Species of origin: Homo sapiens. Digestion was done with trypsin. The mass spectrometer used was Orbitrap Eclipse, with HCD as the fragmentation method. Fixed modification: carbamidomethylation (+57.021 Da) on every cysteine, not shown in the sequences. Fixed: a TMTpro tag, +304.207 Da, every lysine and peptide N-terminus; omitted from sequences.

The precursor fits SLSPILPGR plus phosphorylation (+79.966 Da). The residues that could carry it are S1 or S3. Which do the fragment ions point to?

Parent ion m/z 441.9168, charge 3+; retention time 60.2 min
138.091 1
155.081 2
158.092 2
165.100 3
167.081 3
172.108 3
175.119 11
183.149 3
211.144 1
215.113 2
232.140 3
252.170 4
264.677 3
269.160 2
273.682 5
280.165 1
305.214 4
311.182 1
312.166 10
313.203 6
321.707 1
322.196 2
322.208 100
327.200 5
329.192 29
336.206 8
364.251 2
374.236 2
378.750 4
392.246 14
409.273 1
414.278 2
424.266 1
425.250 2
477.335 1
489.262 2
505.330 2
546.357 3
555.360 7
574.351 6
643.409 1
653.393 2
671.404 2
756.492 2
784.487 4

SLS[Phospho]PILPGR, modified at S3. With the modification on S3 there is a fit to b1 at 392.246 and b2 at 505.330; with it on S1 there is not.

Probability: 0.99
What each peak is: y3 at 329.192; b1 at 392.246; y1 at 175.119; y3-NH3 at 312.166; y5 at 555.360; b3-H3PO4 at 574.351; cleaved tag at 305.214; b5-H3PO4 at 784.487; y2 at 232.140; y3++ at 165.100; b4-H3PO4 at 671.404; y2-NH3 at 215.113; b2 at 505.330; y1-NH3 at 158.092; a1 at 364.251; y4-NH3 at 425.250; y4-H2O at 424.266; y3-H2O at 311.182; a2 at 477.335